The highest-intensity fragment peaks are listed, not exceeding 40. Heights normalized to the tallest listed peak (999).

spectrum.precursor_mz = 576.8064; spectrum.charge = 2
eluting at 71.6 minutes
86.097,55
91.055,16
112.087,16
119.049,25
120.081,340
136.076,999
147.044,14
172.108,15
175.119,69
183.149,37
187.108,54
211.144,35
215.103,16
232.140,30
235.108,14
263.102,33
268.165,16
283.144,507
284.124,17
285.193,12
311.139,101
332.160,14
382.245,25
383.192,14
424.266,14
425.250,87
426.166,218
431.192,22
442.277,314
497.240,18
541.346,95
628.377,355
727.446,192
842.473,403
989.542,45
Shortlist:
1) YFDVSVPIGR | almost certain
Modified residues: none; Monoisotopic mass: 1151.5975 Da; Share of listed intensity explained: 95%; Residues the ladder does not order: P7-I8
Identified fragments:
86.097	immonium L/I
112.087	immonium R-NH3
120.081	immonium F
136.076	immonium Y
175.119	y1
183.149	internal PI-CO
187.108	internal VS
211.144	internal PI
215.103	internal DV
232.140	y2
235.108	internal FD-CO
263.102	internal FD
268.165	internal PIG
283.144	a2
311.139	b2
424.266	y4-H2O
425.250	y4-NH3
426.166	b3
442.277	y4
541.346	y5
628.377	y6
727.446	y7
842.473	y8
989.542	y9

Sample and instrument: Protease for the digest: trypsin. For these measurements the instrument was Q Exactive.